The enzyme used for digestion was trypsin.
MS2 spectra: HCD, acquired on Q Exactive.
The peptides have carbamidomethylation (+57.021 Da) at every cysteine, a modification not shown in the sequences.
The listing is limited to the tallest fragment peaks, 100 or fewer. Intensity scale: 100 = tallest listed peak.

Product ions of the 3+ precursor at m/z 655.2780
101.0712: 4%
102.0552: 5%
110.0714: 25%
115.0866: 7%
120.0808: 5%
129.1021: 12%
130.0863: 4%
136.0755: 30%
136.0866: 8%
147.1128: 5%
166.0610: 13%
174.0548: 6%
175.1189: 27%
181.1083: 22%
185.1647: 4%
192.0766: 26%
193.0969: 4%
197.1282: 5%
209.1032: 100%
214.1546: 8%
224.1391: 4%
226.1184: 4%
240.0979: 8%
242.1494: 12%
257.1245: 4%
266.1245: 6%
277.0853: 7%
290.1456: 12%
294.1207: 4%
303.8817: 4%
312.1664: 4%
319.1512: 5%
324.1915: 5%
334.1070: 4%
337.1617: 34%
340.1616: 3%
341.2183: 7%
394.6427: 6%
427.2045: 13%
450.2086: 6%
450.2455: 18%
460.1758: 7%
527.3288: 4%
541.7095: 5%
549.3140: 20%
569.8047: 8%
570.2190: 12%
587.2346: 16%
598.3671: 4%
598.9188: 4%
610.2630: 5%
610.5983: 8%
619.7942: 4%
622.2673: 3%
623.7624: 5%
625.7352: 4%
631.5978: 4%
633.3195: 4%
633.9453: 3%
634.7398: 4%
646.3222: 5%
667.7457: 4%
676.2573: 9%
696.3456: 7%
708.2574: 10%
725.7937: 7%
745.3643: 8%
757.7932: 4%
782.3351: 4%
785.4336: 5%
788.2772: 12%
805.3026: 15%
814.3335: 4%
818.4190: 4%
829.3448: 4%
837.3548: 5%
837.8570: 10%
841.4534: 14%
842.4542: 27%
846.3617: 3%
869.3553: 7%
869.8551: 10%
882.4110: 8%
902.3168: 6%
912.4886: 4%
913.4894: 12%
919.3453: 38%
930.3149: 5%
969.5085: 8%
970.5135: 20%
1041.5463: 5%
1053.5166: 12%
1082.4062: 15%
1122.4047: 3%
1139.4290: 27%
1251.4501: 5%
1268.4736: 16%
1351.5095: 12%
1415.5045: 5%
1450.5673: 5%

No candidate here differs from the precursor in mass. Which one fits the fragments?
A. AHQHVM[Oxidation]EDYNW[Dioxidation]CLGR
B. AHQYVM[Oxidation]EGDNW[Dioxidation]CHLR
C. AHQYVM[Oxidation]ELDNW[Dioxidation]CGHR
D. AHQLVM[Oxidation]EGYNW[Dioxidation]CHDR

D: AHQLVM[Oxidation]EGYNW[Dioxidation]CHDR. How many b and y ions does each candidate match? 5 for A, 4 for B, 4 for C and 24 for D.

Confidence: 0.90
Labelled peaks: {"175.1189": "y1", "290.1456": "y2", "427.2045": "y3", "587.2346": "y4", "294.1207": "y4++", "805.3026": "y5", "919.3453": "y6", "460.1758": "y6++", "1082.4062": "y7", "541.7095": "y7++", "1139.4290": "y8", "570.2190": "y8++", "1268.4736": "y9", "634.7398": "y9++", "1415.5045": "y10", "708.2574": "y10++", "757.7932": "y11++", "814.3335": "y12++", "631.5978": "y14+++", "209.1032": "b2", "337.1617": "b3", "450.2455": "b4", "549.3140": "b5", "696.3456": "b6", "882.4110": "b8", "788.2772": "y5-NH3", "394.6427": "y5-NH3++", "902.3168": "y6-NH3", "1122.4047": "y8-NH3", "1251.4501": "y9-NH3", "625.7352": "y9-H2O++", "1351.5095": "y10-CH4SO", "676.2573": "y10-CH4SO++", "725.7937": "y11-CH4SO++", "782.3351": "y12-CH4SO++", "869.3553": "y13-H2O++", "869.8551": "y13-NH3++", "319.1512": "b3-H2O", "340.1616": "b6-NH3++", "818.4190": "b8-CH4SO", "181.1083": "a2", "633.9453": "precursor-CH4SO+++", "214.1546": "QL-CO internal", "242.1494": "QL internal", "266.1245": "HQ internal", "277.0853": "M[Oxidation]E internal", "334.1070": "M[Oxidation]EG internal", "341.2183": "QLV internal", "101.0712": "imm Q", "102.0552": "imm E", "110.0714": "imm H", "136.0755": "imm Y"}